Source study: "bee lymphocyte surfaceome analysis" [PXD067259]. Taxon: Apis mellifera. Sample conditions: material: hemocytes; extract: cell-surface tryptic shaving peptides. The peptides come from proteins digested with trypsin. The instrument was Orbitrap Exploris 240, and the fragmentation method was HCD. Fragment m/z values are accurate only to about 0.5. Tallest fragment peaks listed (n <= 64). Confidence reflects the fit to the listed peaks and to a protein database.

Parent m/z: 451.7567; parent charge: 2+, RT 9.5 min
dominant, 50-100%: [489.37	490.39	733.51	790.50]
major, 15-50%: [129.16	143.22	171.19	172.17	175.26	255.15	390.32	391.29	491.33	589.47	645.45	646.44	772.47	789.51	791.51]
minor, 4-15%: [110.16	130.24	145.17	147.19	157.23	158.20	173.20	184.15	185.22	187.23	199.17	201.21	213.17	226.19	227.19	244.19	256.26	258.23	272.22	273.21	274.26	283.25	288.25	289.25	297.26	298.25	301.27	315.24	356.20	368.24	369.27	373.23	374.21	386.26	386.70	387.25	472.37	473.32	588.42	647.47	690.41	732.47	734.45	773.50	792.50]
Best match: LGSGVVTNR (prob. 99%)
Formula: C37H67N13O13; Theoretical neutral mass: 901.4981 Da; Error: +0.8 ppm; Share of listed intensity explained: 34%; Bond coverage: 8 of 8; Protein match: Uncharacterized protein LOC409180 isoform X1 (LOC409180, A0A7M7IMH5); Organism: Apis mellifera; Measured neutral mass: 901.499 Da; Stretches of unproven order: none
Assignments:
- y4, 489.37
- b2, 171.19
- y3, 390.32
- y1, 175.26
- a2, 143.22
- y8, 789.51
- y6, 645.45
- y8-NH3, 772.47
- y2-NH3, 272.22
- y3-NH3, 373.23
- y7, 732.47
- y1-H2O, 157.23
- y2, 289.25
- y5, 588.42
- y8-NH3 iso1, 773.50
- y4-NH3, 472.37
- b4-H2O, 297.26
- b3, 258.23
- b4, 315.24